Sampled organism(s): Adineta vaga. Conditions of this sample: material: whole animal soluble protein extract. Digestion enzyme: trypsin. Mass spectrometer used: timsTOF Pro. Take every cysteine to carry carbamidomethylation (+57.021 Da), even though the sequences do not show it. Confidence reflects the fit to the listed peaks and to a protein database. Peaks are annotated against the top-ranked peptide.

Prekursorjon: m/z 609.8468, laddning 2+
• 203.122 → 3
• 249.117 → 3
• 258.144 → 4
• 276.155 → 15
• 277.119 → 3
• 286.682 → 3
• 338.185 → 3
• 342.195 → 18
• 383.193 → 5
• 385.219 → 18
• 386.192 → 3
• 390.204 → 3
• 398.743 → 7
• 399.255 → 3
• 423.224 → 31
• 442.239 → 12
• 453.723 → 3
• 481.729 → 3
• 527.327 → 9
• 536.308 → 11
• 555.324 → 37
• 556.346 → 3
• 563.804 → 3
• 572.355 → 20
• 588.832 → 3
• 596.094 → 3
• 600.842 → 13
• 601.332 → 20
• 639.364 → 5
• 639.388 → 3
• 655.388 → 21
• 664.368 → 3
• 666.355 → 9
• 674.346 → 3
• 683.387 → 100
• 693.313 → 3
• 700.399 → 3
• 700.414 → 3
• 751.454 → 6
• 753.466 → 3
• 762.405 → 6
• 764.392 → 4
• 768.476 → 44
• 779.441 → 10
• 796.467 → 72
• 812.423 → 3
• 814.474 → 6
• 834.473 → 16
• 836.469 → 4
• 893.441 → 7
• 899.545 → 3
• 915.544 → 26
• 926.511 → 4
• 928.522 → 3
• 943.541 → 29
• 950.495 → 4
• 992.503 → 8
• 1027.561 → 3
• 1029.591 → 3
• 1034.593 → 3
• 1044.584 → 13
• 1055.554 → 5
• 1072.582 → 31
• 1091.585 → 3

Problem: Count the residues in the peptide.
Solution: It contains 10 residues.

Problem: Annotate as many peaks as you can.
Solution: [(276.16, "y(2) +EK"), (423.22, "y(3) +F"), (536.31, "y(4) +L"), (664.37, "y(5) +Q"), (834.47, "y(7) +GL"), (385.22, "b(3) +RLD"), (442.24, "b(4) +G"), (555.32, "b(5) +L"), (683.39, "b(6) +Q"), (342.20, "b(6)++"), (796.47, "b(7) +L"), (943.54, "b(8) +F"), (1072.58, "b(9) +E"), (258.14, "y(2)-H2O"), (666.36, "b(6)-NH3"), (779.44, "b(7)-NH3"), (926.51, "b(8)-NH3"), (1055.55, "b(9)-NH3"), (527.33, "a(5)"), (655.39, "a(6)"), (768.48, "a(7)"), (915.54, "a(8)"), (1044.58, "a(9)"), (600.84, "p-H2O++"), (601.33, "p-NH3++"), (277.12, "internal FE"), (390.20, "internal LFE")]

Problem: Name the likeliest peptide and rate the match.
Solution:
* RLDGLQLFEK, 99%

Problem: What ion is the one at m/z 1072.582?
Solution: m/z 1072.582 corresponds to b(9), i.e. the first 9 residues (RLDGLQLFE), charge 1+.